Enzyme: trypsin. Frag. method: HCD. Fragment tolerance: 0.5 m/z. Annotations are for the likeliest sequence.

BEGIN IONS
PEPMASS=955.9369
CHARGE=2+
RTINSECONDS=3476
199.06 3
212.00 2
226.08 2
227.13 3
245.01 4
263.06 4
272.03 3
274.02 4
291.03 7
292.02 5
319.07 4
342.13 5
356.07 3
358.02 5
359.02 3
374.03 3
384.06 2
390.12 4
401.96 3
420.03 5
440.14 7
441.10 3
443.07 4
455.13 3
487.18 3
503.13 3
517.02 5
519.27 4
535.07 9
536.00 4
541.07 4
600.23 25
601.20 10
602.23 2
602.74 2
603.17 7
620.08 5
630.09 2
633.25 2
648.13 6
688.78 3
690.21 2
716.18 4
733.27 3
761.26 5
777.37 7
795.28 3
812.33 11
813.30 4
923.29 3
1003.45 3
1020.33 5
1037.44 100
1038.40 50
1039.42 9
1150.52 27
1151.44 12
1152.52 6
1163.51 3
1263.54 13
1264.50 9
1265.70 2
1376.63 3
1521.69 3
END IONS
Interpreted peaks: nothing assigned
Ranking: no confident match